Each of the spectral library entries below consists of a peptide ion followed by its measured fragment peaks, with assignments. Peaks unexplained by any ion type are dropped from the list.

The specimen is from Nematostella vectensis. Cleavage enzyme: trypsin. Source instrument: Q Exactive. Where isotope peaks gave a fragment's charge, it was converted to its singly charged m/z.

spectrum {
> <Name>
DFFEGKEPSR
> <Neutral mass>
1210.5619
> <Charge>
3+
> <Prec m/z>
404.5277
Mass         RA           assignment
--------------------------------------
120.081      100          imm(F)
235.108      58           a2
673.363      35           y6
359.203      29           y3
949.474      23           y8
784.394      21           y7-H2O
249.123      16           FE-CO internal
488.246      12           y4
802.404      12           y7
175.119      11           y1
84.081       9            imm(K-NH3)
186.124      8            GK internal
277.118      7            FE internal
263.103      4            b2
88.040       4            a1
84.045       4            imm(E-H2O)
102.055      4            imm(E)
470.236      3            y4-H2O
}
Conf.: high